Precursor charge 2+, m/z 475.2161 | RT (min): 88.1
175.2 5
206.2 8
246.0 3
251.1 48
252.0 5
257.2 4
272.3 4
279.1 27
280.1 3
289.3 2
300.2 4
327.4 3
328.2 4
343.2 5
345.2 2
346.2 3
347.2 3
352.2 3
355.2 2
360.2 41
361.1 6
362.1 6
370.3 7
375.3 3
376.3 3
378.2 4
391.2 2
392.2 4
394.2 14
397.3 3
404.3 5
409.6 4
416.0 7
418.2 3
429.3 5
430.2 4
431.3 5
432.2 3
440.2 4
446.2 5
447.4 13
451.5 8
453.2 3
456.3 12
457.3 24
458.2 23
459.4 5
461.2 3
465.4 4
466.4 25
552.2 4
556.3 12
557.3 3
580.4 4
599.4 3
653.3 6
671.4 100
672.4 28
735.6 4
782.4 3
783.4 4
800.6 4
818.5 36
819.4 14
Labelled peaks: {"257.2": "y2", "370.3": "y3", "556.3": "y4", "671.4": "y5", "818.5": "y6", "279.1": "b2", "394.2": "b3", "580.4": "b4", "352.2": "y3-H2O", "653.3": "y5-H2O", "251.1": "a2", "466.4": "precursor-H2O(2+)", "557.3": "y4 13C", "672.4": "y5 13C", "819.4": "y6 13C"}
Peptide call: MFDWLHT
Confidence in the match: firm, 99%
Other contenders: nothing close
Matched intensity: 53%
Backbone bonds with an ion: 5 of 6
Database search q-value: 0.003
Protein match: Cell shape-determining protein MreB (mreB, A0A7Y4M679)
Organism: Myxococcus xanthus
Observed mass: 948.418 Da
Order not fixed by the main ion series: H6-T7

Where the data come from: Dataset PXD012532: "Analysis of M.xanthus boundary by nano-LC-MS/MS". The sample material stems from Myxococcus xanthus DK 1622. Colony cells at interaction zone scraped from CTT agar, sonicated in PBS, reduced/alkylated, filter desalted, trypsin in-solution digest, ZipTip C18; nano-LC C18 (Reprosil) 120 min gradient, LTQ Orbitrap Velos Pro, DDA top10 CID. The sample: strain: DK1622; material: colony cells from interaction zone; medium: CTT agar (1.5%); pairing: wild type with wild type (non-boundary); genotype: wild type. Proteins were proteolysed with trypsin. These are CID spectra acquired on LTQ Orbitrap Velos. Fragment masses are of low resolution, good to about 0.5 m/z.